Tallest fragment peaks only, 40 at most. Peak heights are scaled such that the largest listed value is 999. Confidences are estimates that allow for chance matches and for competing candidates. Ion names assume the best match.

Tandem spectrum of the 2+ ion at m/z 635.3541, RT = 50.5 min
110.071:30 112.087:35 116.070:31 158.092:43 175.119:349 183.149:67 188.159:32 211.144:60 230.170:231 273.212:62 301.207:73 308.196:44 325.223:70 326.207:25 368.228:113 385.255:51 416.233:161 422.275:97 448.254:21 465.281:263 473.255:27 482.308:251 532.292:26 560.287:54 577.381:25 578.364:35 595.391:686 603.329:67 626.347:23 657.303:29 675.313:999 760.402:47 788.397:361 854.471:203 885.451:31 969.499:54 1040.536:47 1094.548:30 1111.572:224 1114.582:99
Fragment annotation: 175.119 y1; 385.255 y3; 482.308 y4; 595.391 y5; 854.471 y8; 969.499 y9; 301.207 b1; 416.233 b2; 473.255 b3; 560.287 b4; 675.313 b5; 788.397 b6; 885.451 b7; 158.092 y1-NH3; 368.228 y3-NH3; 465.281 y4-NH3; 578.364 y5-NH3; 657.303 b5-H2O; 273.212 a1; 532.292 a4; 760.402 a6; 626.347 precursor-H2O(2+); 183.149 internal LP-CO; 211.144 internal LP; 308.196 internal LPP; 112.087 imm. R-NH3; 230.170 intact tag
Peptide call: (+229.16)-ADGSDLPPLR
Estimated confidence: 99%
Next best: none close
Precursor error: +0.7 ppm
Bonds covered: 8 of 9
Measured neutral mass: 1268.694 Da

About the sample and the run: Material from Drosophila melanogaster was analysed. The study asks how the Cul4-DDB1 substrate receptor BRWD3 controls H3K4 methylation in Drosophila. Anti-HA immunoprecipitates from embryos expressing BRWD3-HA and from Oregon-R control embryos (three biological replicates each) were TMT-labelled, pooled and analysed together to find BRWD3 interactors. The protein sample was treated with trypsin for digestion. MS2 spectra: HCD, acquired on Orbitrap Fusion.